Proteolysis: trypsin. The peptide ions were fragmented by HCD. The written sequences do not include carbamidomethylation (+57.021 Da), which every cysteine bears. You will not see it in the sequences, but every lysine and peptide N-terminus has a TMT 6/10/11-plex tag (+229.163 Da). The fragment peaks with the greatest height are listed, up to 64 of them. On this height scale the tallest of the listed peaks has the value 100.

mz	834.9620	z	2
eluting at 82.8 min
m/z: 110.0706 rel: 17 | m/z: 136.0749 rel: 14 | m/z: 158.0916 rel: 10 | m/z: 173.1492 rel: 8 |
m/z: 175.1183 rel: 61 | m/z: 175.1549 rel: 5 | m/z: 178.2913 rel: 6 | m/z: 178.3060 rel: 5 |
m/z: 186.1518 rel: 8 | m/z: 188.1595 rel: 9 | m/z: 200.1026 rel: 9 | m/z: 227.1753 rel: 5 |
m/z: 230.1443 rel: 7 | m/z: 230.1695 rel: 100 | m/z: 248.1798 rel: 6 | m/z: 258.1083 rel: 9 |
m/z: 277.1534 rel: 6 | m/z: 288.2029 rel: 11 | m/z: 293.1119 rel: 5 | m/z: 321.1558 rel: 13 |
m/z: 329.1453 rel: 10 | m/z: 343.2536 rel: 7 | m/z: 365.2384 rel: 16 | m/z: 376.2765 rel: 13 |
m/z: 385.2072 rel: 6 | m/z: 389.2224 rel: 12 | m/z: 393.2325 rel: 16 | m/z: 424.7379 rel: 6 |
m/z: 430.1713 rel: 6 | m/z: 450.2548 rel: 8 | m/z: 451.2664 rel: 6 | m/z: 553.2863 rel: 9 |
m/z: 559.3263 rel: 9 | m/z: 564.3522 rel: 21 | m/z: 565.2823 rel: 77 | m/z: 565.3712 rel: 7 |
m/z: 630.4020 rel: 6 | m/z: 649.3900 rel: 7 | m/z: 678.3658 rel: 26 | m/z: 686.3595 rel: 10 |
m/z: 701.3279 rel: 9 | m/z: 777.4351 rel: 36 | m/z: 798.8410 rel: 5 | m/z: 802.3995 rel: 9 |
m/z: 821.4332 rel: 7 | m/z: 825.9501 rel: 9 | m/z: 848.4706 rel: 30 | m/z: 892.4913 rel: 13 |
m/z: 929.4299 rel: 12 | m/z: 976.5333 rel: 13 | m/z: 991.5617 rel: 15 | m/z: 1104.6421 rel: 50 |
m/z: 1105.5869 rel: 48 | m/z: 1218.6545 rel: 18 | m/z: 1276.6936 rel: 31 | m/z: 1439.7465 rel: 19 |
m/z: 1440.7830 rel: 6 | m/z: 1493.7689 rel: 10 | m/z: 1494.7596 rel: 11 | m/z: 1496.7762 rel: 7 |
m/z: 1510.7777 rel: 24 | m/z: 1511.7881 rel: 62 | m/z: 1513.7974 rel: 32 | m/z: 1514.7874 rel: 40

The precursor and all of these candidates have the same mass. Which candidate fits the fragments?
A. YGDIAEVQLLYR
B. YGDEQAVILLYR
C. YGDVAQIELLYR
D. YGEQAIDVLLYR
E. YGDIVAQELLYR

E, namely YGDIVAQELLYR.

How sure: 0.99
Interpreted peaks: 136.07 = immonium Y, 158.09 = y1-NH3, 175.12 = y1, 200.10 = AQ internal, 227.18 = LL internal, 230.17 = whole tag, 258.11 = QE internal, 277.15 = LY internal, 321.16 = y2-NH3, 329.15 = AQE internal, 365.24 = a1, 385.21 = GDIV internal, 393.23 = b1, 450.25 = b2, 451.27 = y3, 564.35 = y4, 565.28 = b3, 678.37 = b4, 777.44 = b5, 825.95 = precursor-H2O++, 848.47 = b6, 892.49 = y7, 976.53 = b7, 991.56 = y8, 1104.64 = y9, 1105.59 = b8, 1218.65 = b9, 1276.69 = y11